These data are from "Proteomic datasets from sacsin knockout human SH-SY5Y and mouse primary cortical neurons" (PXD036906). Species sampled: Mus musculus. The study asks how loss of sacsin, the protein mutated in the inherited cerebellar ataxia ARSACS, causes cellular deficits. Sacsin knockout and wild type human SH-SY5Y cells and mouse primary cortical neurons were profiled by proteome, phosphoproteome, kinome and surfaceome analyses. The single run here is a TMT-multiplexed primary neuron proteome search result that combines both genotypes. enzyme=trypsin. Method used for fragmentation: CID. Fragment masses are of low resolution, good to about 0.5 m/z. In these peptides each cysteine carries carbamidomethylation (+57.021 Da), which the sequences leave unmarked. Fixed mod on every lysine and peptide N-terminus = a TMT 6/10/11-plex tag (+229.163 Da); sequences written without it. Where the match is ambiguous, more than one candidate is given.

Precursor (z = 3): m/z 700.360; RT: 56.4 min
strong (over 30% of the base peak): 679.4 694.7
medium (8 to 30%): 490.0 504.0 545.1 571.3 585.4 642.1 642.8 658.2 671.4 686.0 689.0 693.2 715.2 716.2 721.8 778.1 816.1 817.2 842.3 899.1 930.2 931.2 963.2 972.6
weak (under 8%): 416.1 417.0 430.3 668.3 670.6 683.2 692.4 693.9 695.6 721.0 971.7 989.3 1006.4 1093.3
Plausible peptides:
1) RYFYFYNTGLQNQR [0.99]
Matched intensity: 44%; Bond coverage: 10 of 13; Protein: Prolyl endopeptidase (Prep, Q9QUR6)
Peaks accounted for: {"y3+": 417.0, "b4++": 430.3, "y4+": 545.1, "b6++": 585.4, "b7++": 642.1, "y5+": 658.2, "a3+": 668.3, "b8++ or y11-H2O++": 693.2, "y6+": 715.2, "y6+ iso1": 716.2, "b9++": 721.8, "b10++": 778.1, "b4-NH3+ or b11++": 842.3, "b12++": 899.1, "y8+": 930.2, "y8+ iso1": 931.2, "b13++": 963.2, "b5-NH3+": 989.3, "b5+": 1006.4, "y9+": 1093.3}